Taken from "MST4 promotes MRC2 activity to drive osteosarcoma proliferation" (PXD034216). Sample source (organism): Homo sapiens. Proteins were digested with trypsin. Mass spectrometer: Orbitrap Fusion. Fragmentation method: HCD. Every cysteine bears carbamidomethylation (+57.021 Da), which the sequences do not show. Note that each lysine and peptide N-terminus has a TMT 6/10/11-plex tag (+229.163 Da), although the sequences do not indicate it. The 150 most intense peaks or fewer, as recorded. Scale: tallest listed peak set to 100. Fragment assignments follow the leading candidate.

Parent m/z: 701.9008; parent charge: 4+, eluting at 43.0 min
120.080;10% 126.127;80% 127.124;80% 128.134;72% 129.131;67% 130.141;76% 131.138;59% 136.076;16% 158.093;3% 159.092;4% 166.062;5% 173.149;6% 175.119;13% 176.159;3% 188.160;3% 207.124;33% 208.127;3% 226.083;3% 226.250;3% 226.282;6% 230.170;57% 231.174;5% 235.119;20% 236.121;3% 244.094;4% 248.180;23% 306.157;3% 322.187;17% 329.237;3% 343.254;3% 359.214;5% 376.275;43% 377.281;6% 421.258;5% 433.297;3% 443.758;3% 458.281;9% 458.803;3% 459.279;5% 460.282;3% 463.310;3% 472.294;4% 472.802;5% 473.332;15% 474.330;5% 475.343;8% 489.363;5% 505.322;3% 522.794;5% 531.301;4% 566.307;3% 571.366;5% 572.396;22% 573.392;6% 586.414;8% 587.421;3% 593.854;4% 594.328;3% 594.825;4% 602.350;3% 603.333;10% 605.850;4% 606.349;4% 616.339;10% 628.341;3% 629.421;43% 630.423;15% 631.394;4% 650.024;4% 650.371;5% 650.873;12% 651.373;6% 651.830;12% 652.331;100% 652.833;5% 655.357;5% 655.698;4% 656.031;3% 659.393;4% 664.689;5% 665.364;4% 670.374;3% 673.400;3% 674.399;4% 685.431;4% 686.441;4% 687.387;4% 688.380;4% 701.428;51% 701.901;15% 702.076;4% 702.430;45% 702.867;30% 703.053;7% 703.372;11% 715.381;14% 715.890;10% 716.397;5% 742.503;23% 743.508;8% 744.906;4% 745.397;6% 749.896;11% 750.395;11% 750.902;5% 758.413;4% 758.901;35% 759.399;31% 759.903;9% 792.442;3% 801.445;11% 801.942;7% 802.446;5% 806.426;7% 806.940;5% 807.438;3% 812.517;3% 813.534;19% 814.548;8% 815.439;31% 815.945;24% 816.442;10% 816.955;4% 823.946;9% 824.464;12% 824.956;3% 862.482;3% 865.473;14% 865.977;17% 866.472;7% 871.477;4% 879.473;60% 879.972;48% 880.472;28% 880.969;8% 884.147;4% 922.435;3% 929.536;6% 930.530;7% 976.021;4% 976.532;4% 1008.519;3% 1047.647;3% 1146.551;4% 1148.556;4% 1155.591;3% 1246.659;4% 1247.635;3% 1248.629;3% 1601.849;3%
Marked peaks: 120.08 [Imm-F], 126.13 [reporter ion], 127.12 [reporter ion], 128.13 [reporter ion], 129.13 [reporter ion], 130.14 [reporter ion], 131.14 [reporter ion], 207.12 [int(PH-CO)], 208.13 [int(PH-CO) isotope], 226.08 [int(NE-H2O)], 230.17 [cleaved tag], 231.17 [cleaved tag isotope], 235.12 [int(PH)], 236.12 [int(PH) isotope], 244.09 [int(NE)], 306.16 [int(PHA)], 322.19 [int(HAL)], 359.21 [b(1)+], 376.28 [y(1)+], 377.28 [y(1)+ isotope], 421.26 [b(5)++], 458.28 [b(2)+], 475.34 [y(2)+], 571.37 [b(3)+], 572.40 [y(3)+], 629.42 [y(4)+], 630.42 [y(4)+ isotope], 650.87 [b(9)++], 651.37 [b(9)++ isotope], 655.36 [y(16)+++], 664.69 [b(15)+++], 701.90 [precursor++++], 715.38 [b(10)++], 742.50 [y(5)+], 743.51 [y(5)+ isotope], 749.90 [b(11)-H2O++], 750.40 [b(11)-NH3++], 750.90 [b(11)-NH3++ isotope], 758.90 [b(11)++], 759.40 [b(11)++ isotope], 759.90 [b(11)++ 2nd isotope], 801.45 [y(13)-NH3++], 801.94 [y(13)-NH3++ isotope], 802.45 [y(13)-NH3++ 2nd isotope], 806.43 [b(12)-H2O++], 806.94 [b(12)-NH3++], 807.44 [b(12)-NH3++ isotope], 813.53 [y(6)+], 815.44 [b(12)++], 815.95 [b(12)++ isotope], 816.44 [b(12)++ 2nd isotope], 879.47 [b(13)++], 879.97 [b(13)++ isotope], 880.47 [b(13)++ 2nd isotope], 880.97 [b(13)++ 3rd isotope], 1047.65 [y(8)+]
Best match: EVINRPFTNESLQPHALGPVK (0.99)
PTMs: only the fixed ones
Monoisotopic mass: 2803.5750 Da
Error: -0.3 ppm
Matched intensity: 63%
Backbone bonds with an ion: 15 of 20
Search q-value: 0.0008
Organism: Homo sapiens
Observed mass: 2803.574 Da